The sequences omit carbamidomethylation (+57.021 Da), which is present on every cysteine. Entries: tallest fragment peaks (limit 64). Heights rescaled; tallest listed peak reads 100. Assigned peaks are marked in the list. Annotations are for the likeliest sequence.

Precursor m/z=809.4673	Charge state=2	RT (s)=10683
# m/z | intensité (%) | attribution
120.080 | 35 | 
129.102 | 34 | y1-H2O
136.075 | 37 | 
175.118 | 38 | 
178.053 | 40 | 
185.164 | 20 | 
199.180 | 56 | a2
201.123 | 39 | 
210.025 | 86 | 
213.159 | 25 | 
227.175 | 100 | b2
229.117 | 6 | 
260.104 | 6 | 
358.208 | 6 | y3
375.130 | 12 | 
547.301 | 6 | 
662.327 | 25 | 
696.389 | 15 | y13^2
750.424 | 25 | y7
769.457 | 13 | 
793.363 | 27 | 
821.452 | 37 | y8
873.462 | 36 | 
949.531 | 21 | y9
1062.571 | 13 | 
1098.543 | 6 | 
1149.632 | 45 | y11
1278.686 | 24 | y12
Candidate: ILLESLQAALAHNPK
Estimated probability: 99%
Elemental formula: C73H124N20O21
Error: -3.1 ppm
Share of listed intensity explained: 44%
Bond coverage: 7 of 14
Protein match: Polyphosphate kinase-2-related domain-containing protein (PP_1752, Q88M23)
Residues: 226-240
Protein's organism: Pseudomonas putida

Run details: Sample: Pseudomonas putida KT2440. Sample conditions: strain: PaW85 (KT2440 isogenic); material: whole cells; genotype: rluA deletion; medium: M9 glucose + casamino acids; time: mid-log phase. Cleavage enzyme: trypsin. Spectrometer: LTQ Orbitrap XL.